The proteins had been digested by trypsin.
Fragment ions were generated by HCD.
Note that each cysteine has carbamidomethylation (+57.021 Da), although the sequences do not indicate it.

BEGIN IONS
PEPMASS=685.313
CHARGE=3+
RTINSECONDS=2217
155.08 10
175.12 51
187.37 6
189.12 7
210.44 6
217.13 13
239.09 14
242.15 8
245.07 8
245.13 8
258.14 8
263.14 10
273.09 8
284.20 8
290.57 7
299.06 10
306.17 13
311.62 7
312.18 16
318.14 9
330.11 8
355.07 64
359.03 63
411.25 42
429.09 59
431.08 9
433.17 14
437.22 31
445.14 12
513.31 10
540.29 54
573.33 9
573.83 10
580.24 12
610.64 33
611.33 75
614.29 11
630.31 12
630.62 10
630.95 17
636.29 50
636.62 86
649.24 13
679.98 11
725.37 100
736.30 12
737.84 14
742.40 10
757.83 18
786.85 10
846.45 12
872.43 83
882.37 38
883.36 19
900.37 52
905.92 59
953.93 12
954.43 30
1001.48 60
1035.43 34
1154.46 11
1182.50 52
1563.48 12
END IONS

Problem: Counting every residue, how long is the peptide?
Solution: It has 17 residues.

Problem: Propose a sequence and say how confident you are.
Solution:
#1 [+42.0106]-FPGYDSESKEFNAEVHR	probable
#2 FPGYDSESK[+42.0106]EFNAEVHR	unlikely

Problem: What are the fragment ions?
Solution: 175.12 is y1, 306.17 is y5 2+, 312.18 is y2, 318.14 is int. PGY, 411.25 is y3, 433.17 is int. PGYD, 540.29 is y4, 611.33 is y5, 649.24 is int. PGYDSE, 725.37 is y6, 757.83 is b13 2+, 872.43 is y7, 1001.48 is y8, 1035.43 is b9-H2O, 1182.50 is b10

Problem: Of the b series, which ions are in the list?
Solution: b10 and b13.

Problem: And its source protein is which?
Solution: Large ribosomal subunit protein uL18 (RPL5, P46777), residues 180 to 196.